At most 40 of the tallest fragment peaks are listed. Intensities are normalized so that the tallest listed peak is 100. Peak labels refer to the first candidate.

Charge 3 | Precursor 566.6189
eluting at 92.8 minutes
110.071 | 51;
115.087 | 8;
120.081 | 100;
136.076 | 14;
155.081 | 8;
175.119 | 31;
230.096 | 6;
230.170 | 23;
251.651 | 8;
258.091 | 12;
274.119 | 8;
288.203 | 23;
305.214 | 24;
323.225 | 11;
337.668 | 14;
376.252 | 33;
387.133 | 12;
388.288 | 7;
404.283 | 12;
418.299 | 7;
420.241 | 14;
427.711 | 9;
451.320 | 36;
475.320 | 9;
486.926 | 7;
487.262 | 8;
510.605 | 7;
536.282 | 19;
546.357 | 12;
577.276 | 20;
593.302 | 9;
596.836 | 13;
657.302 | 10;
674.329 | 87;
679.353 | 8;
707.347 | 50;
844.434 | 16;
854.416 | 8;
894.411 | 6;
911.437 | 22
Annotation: 120.081 [F immonium], 175.119 [y_1], 230.096 [int PC(cam)-CO], 258.091 [int PC(cam)], 288.203 [y_2], 305.214 [intact tag], 337.668 [y_5++], 376.252 [b_1], 387.133 [int PC(cam)E], 536.282 [b_2], 577.276 [y_4], 593.302 [b_3], 657.302 [y_5-NH3], 674.329 [y_5], 679.353 [a_4], 707.347 [b_4], 844.434 [y_7], 854.416 [b_5], 894.411 [b_6-NH3], 911.437 [b_6]
Candidate: (tmtpro)-AC(cam)GNFGIPC(cam)ELR
How sure: very high
Modified residues: a TMTpro tag on the N-terminus, carbamidomethylation on C2 and carbamidomethylation on C9
Chemical formula: C66[13C]7H117N19[15N]2O21S2
Calculated mass: 1696.8350 Da
Precursor mass error: -0.1 ppm
Share of listed intensity explained: 65%
Source protein: Bifunctional phosphoribosylaminoimidazole carboxylase/phosphoribosylaminoimidazole succinocarboxamide synthetase (PAICS, P22234)
Position in protein: 287-298
Observed mass: 1696.835 Da

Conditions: Sample species: Homo sapiens. Protease: trypsin. MS instrument: Orbitrap Exploris 480 | fragmentation: HCD.